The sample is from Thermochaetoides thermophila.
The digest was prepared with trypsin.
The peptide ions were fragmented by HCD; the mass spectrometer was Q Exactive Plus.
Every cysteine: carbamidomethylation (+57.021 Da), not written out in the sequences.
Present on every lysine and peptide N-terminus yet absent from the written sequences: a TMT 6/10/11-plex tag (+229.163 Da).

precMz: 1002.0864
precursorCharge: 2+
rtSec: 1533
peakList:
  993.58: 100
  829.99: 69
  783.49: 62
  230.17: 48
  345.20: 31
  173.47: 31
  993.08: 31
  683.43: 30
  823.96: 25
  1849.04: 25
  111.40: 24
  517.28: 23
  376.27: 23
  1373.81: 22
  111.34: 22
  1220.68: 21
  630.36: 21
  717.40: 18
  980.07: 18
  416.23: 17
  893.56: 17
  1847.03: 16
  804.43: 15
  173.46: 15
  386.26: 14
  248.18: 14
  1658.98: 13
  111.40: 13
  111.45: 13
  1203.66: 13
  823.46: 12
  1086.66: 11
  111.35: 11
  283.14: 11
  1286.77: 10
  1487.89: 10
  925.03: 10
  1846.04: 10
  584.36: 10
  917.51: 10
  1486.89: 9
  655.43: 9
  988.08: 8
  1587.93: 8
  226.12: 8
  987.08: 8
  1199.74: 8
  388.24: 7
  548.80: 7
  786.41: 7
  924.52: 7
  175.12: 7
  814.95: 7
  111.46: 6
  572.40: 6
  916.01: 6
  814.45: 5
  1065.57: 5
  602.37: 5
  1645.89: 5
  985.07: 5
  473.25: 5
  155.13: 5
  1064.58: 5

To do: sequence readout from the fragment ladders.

The precursor is at m/z 1002.0864, its charge is 2+, and its neutral mass is 2002.158 Da.

y ladder from the C-terminus, baseline water + proton = 19.018:
y1 376.27: +357.25 = K(+229.16)
y3 572.40: +196.13 = perhaps P + V (order unknown)
y? 783.49: +211.09 = perhaps N + P (order unknown)
y? 1086.66: +303.17 = perhaps F + R (order unknown)
y? 1199.74: +113.08 = L/I
y? 1286.77: +87.03 = S
y? 1373.81: +87.04 = S
y? 1486.89: +113.08 = L/I
y? 1587.93: +101.04 = T
y? 1658.98: +71.05 = A
MH+ - last y ion: 344.19 = D with the terminal +229.16

From the N-terminus, the b series, with one proton (1.007) as its origin:
b1 345.20: +344.19 = D with the terminal +229.16
b2 416.23: +71.03 = A
b3 517.28: +101.05 = T
b4 630.36: +113.08 = L/I
b5 717.40: +87.04 = S
b6 804.43: +87.03 = S
b7 917.51: +113.08 = L/I
b8 1064.58: +147.07 = F
b9 1220.68: +156.10 = R

Reading, N- to C-terminus: DATLSSLFR[gap 211.09][gap 196.13]K (unresolved stretches are given as masses). L stands for leucine or isoleucine, which have the same mass.

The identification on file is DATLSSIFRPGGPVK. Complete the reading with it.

- PGG: calculated 211.096, observed 211.09
- PV: calculated 196.121, observed 196.13
Its calculated mass is 2002.162 Da, and the precursor gives 2002.158.

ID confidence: high, 99%
Peaks accounted for: 230.17 [tag ion], 345.20 [b1+], 376.27 [y1+], 388.24 [a2+], 416.23 [b2+], 517.28 [b3+], 572.40 [y3+], 602.37 [a4+], 630.36 [b4+], 717.40 [b5+], 783.49 [y6+], 786.41 [b6-H2O+], 804.43 [b6+], 814.45 [b14++], 814.95 [b14++ isotope], 829.99 [y14++], 917.51 [b7+], 993.08 [p-H2O++], 993.58 [p-NH3++], 1064.58 [b8+], 1086.66 [y8+], 1199.74 [y9+], 1203.66 [b9-NH3+], 1220.68 [b9+], 1286.77 [y10+], 1373.81 [y11+], 1486.89 [y12+], 1487.89 [y12+ isotope], 1587.93 [y13+], 1658.98 [y14+]